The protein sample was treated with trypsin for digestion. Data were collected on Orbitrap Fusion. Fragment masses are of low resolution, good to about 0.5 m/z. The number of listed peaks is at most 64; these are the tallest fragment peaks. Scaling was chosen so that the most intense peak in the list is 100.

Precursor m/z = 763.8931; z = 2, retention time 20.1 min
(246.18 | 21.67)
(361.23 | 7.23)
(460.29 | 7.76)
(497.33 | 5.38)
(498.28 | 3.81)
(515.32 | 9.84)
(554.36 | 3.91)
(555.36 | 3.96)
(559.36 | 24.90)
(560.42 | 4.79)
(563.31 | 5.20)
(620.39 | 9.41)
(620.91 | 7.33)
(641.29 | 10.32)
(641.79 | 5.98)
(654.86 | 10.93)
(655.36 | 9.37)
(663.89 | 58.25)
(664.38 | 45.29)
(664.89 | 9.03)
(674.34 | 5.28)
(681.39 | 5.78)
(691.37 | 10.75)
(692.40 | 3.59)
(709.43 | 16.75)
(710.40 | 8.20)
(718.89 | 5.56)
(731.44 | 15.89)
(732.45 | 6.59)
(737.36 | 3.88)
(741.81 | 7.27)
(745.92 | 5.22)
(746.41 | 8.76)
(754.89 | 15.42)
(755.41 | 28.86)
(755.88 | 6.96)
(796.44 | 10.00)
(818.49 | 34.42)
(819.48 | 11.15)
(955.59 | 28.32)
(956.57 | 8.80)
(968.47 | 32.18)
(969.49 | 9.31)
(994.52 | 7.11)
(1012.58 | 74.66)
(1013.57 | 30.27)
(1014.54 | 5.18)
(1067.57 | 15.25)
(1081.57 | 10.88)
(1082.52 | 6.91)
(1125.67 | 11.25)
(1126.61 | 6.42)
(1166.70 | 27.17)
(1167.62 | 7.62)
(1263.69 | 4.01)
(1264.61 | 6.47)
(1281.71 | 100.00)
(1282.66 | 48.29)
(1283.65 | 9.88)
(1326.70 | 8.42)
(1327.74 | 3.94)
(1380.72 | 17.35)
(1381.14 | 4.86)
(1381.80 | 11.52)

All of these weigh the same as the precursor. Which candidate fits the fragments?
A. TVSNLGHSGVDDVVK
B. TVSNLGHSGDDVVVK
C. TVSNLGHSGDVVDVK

TVSNLGHSGDVVDVK, candidate C.

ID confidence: very strong, 99%
Interpreted peaks:
y(2): 246.18
y(3): 361.23
y(4): 460.29
b(5)-H2O: 497.33
b(5): 515.32
b(6)-H2O: 554.36
b(6)-NH3: 555.36
y(5): 559.36
y(5) isotope: 560.42
y(11)^2+: 563.31
y(12)^2+: 620.39
y(13)-H2O^2+: 654.86
y(13)^2+: 663.89
y(6): 674.34
a(7): 681.39
b(7)-H2O: 691.37
b(7): 709.43
b(7) isotope: 710.40
y(7): 731.44
y(7) isotope: 732.45
precursor-H2O^2+: 754.89
b(8): 796.44
y(8): 818.49
y(8) isotope: 819.48
y(9): 955.59
y(9) isotope: 956.57
b(10): 968.47
b(10) isotope: 969.49
y(10)-H2O: 994.52
y(10): 1012.58
y(10) isotope: 1013.57
b(11): 1067.57
y(11): 1125.67
y(11) isotope: 1126.61
b(12): 1166.70
b(12) isotope: 1167.62
b(13)-H2O: 1263.69
b(13)-NH3: 1264.61
b(13): 1281.71
b(13) isotope: 1282.66
y(13): 1326.70
y(13) isotope: 1327.74
b(14): 1380.72